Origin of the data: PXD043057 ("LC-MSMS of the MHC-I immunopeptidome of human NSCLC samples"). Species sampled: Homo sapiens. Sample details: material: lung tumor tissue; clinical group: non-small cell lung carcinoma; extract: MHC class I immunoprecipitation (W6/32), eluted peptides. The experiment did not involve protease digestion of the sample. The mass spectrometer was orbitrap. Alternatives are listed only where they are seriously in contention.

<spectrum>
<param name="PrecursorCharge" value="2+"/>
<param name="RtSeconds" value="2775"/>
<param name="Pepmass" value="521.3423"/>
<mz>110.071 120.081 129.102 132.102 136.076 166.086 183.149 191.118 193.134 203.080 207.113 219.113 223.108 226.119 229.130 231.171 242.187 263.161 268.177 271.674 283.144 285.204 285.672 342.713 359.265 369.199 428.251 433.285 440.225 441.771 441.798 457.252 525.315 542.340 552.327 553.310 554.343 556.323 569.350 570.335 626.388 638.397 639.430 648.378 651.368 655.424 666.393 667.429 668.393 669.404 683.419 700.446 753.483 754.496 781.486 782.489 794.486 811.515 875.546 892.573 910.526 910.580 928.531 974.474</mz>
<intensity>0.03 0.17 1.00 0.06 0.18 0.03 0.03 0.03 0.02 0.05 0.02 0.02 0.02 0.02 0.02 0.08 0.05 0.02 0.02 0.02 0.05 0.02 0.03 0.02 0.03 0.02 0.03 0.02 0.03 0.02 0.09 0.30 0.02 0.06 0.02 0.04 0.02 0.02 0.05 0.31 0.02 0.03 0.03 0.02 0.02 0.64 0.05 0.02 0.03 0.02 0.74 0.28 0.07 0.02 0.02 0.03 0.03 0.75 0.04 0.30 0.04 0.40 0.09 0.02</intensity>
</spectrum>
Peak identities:
| m/z | ion |
|---|---|
| 811.515 | b7 |
| 683.419 | b6 |
| 655.424 | a6 |
| 910.580 | b8 |
| 570.335 | b5 |
| 457.252 | b4 |
| 892.573 | b8-H2O |
| 231.171 | y2 |
| 542.340 | a5 |
| 132.102 | y1 |
| 666.393 | b6-NH3 |
| 242.187 | internal LK |
| 553.310 | b5-NH3 |
| 285.672 | b5^2+ |
| 440.225 | b4-NH3 |
| 794.486 | b7-NH3 |
| 359.265 | y3 |
| 229.130 | b4^2+ |
| 285.204 | b2 |
| 268.177 | b2-NH3 |
| 552.327 | b5-H2O |
Peptide call: KRGDILKVL [0.99]
Chemical formula: C47H88N14O12 | Theoretical neutral mass: 1040.6706 Da | Bond coverage: 6 of 8 | Source protein: Growth factor receptor-bound protein 2 (GRB2, P62993) | Location: 20-28 | Organism: Homo sapiens